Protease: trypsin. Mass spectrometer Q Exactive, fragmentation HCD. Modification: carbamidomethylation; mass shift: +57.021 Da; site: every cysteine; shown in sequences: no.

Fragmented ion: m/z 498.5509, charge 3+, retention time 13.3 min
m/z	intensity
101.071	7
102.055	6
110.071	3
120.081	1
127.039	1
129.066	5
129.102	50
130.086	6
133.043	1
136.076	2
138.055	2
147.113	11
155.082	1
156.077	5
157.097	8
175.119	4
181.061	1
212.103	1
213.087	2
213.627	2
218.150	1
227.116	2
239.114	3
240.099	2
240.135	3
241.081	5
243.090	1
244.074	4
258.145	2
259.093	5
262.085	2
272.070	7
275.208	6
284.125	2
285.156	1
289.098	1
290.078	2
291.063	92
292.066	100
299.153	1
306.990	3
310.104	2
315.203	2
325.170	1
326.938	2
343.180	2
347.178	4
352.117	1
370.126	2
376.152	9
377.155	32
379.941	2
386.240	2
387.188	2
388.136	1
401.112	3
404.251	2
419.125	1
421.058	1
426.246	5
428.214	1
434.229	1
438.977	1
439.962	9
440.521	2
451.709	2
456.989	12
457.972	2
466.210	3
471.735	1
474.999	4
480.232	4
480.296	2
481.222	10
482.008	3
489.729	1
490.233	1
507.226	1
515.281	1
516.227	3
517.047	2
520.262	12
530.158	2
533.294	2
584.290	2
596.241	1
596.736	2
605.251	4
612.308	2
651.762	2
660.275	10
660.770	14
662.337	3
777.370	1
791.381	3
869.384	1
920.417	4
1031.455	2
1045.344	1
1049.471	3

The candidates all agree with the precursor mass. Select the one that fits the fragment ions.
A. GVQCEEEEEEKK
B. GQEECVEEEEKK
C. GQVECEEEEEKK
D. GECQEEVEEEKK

Option A: GVQCEEEEEEKK. b and y ion matches: 11 for A, 6 for B, 9 for C and 5 for D.

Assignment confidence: almost certain, 99%
Explained peaks:
  129.102 a2
  660.770 y10-NH3^2
  147.113 y1
  660.275 y10-H2O^2
  157.097 b2
  101.071 imm(Q)
  102.055 imm(E)
  275.208 y2
  130.086 y1-NH3
  605.251 y9^2
  920.417 y7
  662.337 y5
  516.227 y8-H2O^2
  1049.471 y8
  401.112 internal-CEE-H2O
  791.381 y6
  533.294 y4
  404.251 y3
  386.240 y3-H2O
  258.145 y4-H2O^2
  451.709 y7-H2O^2
  387.188 y6-H2O^2
  596.736 y9-NH3^2
  1031.455 y8-H2O
  370.126 internal-EEE-H2O
  388.136 internal-EEE
  596.241 y9-H2O^2
  133.043 imm(C(cam))
  515.281 y4-H2O
  285.156 b3
  419.125 internal-CEE